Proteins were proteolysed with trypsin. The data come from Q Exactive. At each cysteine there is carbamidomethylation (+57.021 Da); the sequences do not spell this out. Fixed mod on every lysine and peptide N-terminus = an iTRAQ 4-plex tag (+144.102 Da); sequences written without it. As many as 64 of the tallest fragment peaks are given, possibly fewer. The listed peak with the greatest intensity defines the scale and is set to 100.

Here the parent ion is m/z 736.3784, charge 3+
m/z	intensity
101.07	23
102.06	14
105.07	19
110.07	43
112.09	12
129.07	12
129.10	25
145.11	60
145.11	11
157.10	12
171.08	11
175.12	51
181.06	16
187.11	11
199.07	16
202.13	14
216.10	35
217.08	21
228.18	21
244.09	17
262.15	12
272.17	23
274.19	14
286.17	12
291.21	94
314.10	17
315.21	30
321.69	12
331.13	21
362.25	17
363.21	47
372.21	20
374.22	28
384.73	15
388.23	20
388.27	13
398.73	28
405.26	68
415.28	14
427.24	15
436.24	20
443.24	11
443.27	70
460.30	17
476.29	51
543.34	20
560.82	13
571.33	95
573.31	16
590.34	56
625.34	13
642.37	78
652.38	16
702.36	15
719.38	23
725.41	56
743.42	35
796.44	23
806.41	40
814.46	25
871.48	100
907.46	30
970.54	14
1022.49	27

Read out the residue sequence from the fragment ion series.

Converting the precursor at m/z 736.3784 (3+) to neutral mass gives 2206.113 Da.

y fragments, read from the C-terminus, starting with one water and one proton (19.018):
y1 291.21: +272.19 = K(+144.10)
y2 405.26: +114.05 = N
y3 476.29: +71.03 = A
y4 590.34: +114.05 = N
y5 719.38: +129.04 = E
y6 806.41: +87.03 = S
y7 907.46: +101.05 = T
y8 1022.49: +115.03 = D
MH+ exceeds the last y ion by 1184.63, corresponding to an unassigned stretch

For the b series, read from the N-terminus and start from a proton (1.007):
b1 202.13: +201.12 = G with the terminal +144.10
b2 315.21: +113.08 = L/I
b3 443.27: +128.06 = Q
b4 571.33: +128.06 = Q
b5 642.37: +71.04 = A
b6 743.42: +101.05 = T
b7 814.46: +71.04 = A
b8 871.48: +57.02 = G
b9 970.54: +99.06 = V

Across the two ladders, b 970.54 to the complement of y 1022.49: 215.10 = perhaps N + T, or Q + S (order unknown)

These singly charged ions give only part of the sequence: GLQQATAGV[215.10]DTSENANK. Any L could be I.

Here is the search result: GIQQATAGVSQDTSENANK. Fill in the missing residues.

- SQ: calculated 215.091, observed 215.10
Its calculated mass is 2206.107 Da, and the precursor gives 2206.113.

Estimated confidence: secure, 99%
Interpreted peaks:
101.07 immonium Q
102.06 immonium E
129.07 int. AG
129.10 int. GV-CO
145.11 tag ion
157.10 int. GV
187.11 int. VS
199.07 int. DT-H2O
202.13 b1
216.10 int. SQ
217.08 int. DT
244.09 int. QD
274.19 y1-NH3
291.21 y1
315.21 b2
331.13 int. SQD
388.23 y2-NH3
405.26 y2
415.28 a3
443.27 b3
476.29 y3
543.34 a4
571.33 b4
573.31 y4-NH3
590.34 y4
625.34 b5-NH3
642.37 b5
702.36 y5-NH3
719.38 y5
725.41 b6-H2O
743.42 b6
796.44 b7-H2O
806.41 y6
814.46 b7
871.48 b8
907.46 y7
970.54 b9
1022.49 y8